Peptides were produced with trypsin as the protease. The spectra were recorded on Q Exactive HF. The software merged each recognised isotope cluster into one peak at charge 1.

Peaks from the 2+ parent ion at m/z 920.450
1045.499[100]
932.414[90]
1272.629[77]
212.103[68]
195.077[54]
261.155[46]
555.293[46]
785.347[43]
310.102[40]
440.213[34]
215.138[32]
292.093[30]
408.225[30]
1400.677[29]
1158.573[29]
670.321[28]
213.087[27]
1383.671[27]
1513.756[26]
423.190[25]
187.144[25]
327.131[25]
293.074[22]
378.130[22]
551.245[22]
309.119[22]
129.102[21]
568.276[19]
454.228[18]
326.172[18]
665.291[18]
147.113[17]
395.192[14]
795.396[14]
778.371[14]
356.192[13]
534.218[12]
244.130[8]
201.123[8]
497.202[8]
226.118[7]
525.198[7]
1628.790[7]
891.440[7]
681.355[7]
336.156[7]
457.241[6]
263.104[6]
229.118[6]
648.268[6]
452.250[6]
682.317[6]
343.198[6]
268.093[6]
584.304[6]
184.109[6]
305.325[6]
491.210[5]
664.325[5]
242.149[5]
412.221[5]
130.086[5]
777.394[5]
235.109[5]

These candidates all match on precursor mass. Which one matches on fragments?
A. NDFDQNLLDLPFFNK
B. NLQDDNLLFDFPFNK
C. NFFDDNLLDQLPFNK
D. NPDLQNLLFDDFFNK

D - NPDLQNLLFDDFFNK. The b and y ion matches total 4 for A, 4 for B, 3 for C and 19 for D.

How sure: high, 99%
Peak assignments: y_1-H2O = 129.102; y_1-NH3 = 130.086; y_1 = 147.113; a_2 = 184.109; b_2-NH3 = 195.077; internal DL-CO = 201.123; b_2 = 212.103; internal PD = 213.087; internal DL = 229.118; internal FD-CO = 235.109; internal LQ = 242.149; y_2-NH3 = 244.130; y_2 = 261.155; internal FD = 263.104; b_3-H2O = 309.119; b_3-NH3 = 310.102; internal PDL = 326.172; b_3 = 327.131; internal LQN = 356.192; internal FDD = 378.130; y_3 = 408.225; a_4 = 412.221; b_4-NH3 = 423.190; b_4 = 440.213; internal PDLQ = 454.228; internal LFDD = 491.210; internal FDDF = 525.198; b_5-NH3 = 551.245; y_4 = 555.293; b_5 = 568.276; b_6-NH3 = 665.291; y_5 = 670.321; internal PDLQNL = 681.355; b_6 = 682.317; b_7-H2O = 777.394; b_7-NH3 = 778.371; y_6 = 785.347; b_7 = 795.396; y_7 = 932.414; y_8 = 1045.499; y_9 = 1158.573; y_10 = 1272.629; y_11-NH3 = 1383.671; y_11 = 1400.677; y_12 = 1513.756; y_13 = 1628.790